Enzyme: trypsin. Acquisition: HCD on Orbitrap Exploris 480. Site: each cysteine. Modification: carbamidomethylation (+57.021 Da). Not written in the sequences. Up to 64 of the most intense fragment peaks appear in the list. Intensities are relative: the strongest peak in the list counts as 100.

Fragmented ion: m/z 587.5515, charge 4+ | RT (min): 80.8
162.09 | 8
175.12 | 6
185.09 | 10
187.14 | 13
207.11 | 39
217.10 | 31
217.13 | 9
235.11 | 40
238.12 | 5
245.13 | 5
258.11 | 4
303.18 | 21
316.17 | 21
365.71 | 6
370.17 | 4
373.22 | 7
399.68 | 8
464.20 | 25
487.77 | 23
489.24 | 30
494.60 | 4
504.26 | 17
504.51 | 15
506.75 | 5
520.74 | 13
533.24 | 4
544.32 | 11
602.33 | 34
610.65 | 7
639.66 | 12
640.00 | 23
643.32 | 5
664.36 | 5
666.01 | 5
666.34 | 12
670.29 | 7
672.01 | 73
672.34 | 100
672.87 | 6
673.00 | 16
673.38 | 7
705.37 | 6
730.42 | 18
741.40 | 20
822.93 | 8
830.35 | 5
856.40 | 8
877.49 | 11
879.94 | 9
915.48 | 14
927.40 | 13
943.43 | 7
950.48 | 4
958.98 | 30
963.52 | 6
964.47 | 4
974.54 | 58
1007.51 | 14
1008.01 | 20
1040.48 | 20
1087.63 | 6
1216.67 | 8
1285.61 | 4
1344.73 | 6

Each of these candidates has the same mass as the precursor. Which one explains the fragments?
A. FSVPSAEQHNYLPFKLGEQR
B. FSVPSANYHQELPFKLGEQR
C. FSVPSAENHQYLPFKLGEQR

The answer is B. Matched b and y ions stand at 20 for A, 25 for B and 20 for C.

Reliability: almost certain, 99%
Fragment assignments:
- y17^3 13C, 672.34
- y17^3, 672.01
- y8, 974.54
- b2, 235.11
- a2, 207.11
- y5, 602.33
- b2-18, 217.10
- y4, 489.24
- y16^2, 958.98
- y8^2, 487.77
- y16^3 13C, 640.00
- b3-18, 316.17
- y2, 303.18
- y12^2, 741.40
- y17^2 13C, 1008.01
- y6, 730.42
- y17^4, 504.26
- y17^4 13C, 504.51
- y17^2, 1007.51
- y15^2, 915.48
- y16^3, 639.66
- y9^2, 544.32
- y7, 877.49
- internal-PS, 185.09
- y14^2, 879.94
- internal-PF-28, 217.13
- y10, 1216.67
- y13^2, 822.93
- internal-PFK, 373.22
- internal-PSANYH, 670.29
- y15^3, 610.65
- y11, 1344.73
- y1, 175.12
- y9, 1087.63
- y6^2, 365.71
- y11^2, 672.87
- y11-17^2, 664.36
- internal-PF, 245.13
- internal-PSANY, 533.24
- internal-PSAN, 370.17
- y12^3, 494.60
- internal-QE, 258.11